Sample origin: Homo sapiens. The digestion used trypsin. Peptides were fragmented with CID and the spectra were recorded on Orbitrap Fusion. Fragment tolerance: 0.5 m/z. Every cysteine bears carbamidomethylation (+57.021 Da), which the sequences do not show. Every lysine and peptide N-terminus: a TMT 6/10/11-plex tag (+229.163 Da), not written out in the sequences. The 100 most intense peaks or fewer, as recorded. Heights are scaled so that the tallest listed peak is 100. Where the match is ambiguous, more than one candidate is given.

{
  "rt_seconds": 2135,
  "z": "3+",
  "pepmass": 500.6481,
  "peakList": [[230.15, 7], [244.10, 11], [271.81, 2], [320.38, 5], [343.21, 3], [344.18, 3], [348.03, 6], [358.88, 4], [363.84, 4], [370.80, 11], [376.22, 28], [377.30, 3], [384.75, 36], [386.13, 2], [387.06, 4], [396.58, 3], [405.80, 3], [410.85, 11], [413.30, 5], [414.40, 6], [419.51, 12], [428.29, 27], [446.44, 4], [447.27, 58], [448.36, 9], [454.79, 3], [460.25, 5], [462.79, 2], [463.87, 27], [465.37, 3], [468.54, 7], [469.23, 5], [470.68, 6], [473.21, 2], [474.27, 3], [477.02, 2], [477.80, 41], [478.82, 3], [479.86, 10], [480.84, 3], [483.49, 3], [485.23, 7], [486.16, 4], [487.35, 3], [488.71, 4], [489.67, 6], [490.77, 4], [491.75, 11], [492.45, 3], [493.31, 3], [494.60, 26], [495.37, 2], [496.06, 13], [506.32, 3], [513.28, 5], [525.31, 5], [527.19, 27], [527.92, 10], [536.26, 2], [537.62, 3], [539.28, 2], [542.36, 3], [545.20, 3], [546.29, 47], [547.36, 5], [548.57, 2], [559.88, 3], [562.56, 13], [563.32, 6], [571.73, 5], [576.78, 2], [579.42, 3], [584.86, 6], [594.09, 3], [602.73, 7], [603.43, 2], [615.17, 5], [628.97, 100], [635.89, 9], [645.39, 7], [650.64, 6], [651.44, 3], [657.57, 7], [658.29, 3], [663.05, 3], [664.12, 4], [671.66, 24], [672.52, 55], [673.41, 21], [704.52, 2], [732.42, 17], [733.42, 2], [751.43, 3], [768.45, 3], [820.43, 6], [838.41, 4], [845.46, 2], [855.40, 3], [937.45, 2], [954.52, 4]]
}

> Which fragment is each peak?
y1 +K (376.22), y2 +A (447.27), y3 +V (546.29), y4 +V (645.39), y5 +S (732.42), y7(2+) +PE (479.86), b1 +R (386.13), b2 +V (485.23), b3 +G (542.36), b5 +PE (768.45), b5(2+) (384.75), b6 +S (855.40), b6(2+) (428.29), b7 +V (954.52), b7(2+) (477.80), b8(2+) +V (527.19), parent-18(3+) (494.60), y1 iso1 (377.30), y2 iso1 (448.36), y3 iso1 (547.36), y5 iso1 (733.42)

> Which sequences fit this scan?
RVGPESVVAK [confident, 99%]

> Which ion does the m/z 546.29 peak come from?
m/z 546.29 is labelled y3, which refers to the last 3 residues (VAK), charge 1+.

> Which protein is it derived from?
Tenascin-X (TNXB, P22105), residues 1337 to 1346.